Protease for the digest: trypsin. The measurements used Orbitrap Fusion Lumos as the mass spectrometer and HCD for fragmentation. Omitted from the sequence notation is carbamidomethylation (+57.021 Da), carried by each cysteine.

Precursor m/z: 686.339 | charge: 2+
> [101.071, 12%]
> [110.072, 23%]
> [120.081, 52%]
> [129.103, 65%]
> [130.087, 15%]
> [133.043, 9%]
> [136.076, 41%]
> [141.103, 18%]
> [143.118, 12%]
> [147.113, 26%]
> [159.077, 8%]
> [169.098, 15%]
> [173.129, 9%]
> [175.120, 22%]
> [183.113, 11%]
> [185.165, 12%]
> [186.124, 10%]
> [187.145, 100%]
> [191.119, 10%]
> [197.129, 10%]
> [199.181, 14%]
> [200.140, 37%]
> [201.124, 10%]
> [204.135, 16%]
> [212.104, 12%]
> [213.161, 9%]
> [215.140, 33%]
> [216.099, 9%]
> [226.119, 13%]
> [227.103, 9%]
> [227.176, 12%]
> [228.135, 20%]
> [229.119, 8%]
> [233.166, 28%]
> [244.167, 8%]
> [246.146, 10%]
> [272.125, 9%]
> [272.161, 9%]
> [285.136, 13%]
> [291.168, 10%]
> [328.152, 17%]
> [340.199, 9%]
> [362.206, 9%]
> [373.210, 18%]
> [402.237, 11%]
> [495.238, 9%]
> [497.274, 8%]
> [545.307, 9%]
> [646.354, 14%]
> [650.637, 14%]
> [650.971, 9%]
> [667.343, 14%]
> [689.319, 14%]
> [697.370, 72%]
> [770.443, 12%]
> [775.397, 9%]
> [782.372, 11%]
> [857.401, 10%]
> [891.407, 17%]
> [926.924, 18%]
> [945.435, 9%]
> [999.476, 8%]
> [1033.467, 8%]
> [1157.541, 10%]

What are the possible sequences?
  TLGTAACPPYHIA (firm)

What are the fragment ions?
H immonium	110.072
C(cam) immonium	133.043
Y immonium	136.076
a2+	187.145
b2-H2O+	197.129
b2+	215.140
a3+	244.167
b3+	272.161
y3+	340.199
b4+	373.210
internal-PPYH	495.238
b6-H2O+	497.274
y6+	697.370
y7+	857.401
y9+	999.476
y11+	1157.541

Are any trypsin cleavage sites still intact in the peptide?
It has none.